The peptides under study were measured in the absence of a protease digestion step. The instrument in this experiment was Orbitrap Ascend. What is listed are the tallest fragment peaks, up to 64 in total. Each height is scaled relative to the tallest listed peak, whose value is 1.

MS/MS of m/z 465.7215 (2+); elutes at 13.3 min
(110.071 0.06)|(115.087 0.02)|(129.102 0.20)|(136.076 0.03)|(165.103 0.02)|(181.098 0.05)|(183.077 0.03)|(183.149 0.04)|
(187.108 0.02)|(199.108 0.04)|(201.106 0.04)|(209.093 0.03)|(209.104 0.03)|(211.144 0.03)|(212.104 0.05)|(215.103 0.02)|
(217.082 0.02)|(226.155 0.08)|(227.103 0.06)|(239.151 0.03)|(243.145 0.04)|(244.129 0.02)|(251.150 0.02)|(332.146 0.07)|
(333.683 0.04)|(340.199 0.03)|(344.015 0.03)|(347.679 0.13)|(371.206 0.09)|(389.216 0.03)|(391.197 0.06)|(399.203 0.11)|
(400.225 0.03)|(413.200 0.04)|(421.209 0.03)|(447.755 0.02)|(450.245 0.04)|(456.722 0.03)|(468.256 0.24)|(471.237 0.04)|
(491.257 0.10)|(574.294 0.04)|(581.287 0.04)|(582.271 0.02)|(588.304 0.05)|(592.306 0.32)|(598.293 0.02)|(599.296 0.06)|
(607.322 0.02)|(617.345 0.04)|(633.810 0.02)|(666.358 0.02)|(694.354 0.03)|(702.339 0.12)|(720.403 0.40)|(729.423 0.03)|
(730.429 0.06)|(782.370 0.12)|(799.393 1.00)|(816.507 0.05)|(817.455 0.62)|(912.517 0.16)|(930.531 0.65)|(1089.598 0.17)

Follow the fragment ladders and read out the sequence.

With a charge of 2+, the precursor at m/z 465.7215 amounts to 929.428 Da as a neutral molecule.

y series, reading in from the C-terminus, initial value water plus a proton (19.018):
y 332.146: +313.128 = residues not identified by this step
y 588.304: +256.158 = a gap consistent with K + Q
y 702.339: +114.035 = N
y 799.393: +97.054 = P
Between the last y ion and the whole peptide (MH+): 131.04 = M

b series, read from the N-terminus, starting from a proton (1.007):
b 471.237: +470.230 = residues not identified by this step
b 599.296: +128.059 = Q
From the final b ion to the full peptide (MH+, water subtracted): 313.13 = residues not identified by this step

The complement of y 588.304 lies 128.10 from b 471.237: K

Combined: MPNKQ{313.128}. These steps give only the mass of each gap.

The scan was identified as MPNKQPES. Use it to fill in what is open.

Gap 313.128 -> PES (313.127)
Whole peptide: calculated 929.428 Da, measured 929.428.

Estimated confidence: near certain
Labelled peaks: [(201.106, "a2"), (217.082, "y2-H2O"), (332.146, "y3"), (340.199, "internal PNK"), (371.206, "internal NKQ"), (391.197, "y7-H2O 2+"), (413.200, "b7 2+"), (456.722, "p-H2O 2+"), (468.256, "internal PNKQ"), (471.237, "b4"), (581.287, "b5-H2O"), (582.271, "b5-NH3"), (588.304, "y5"), (599.296, "b5"), (694.354, "internal PNKQPE"), (702.339, "y6"), (782.370, "y7-NH3"), (799.393, "y7")]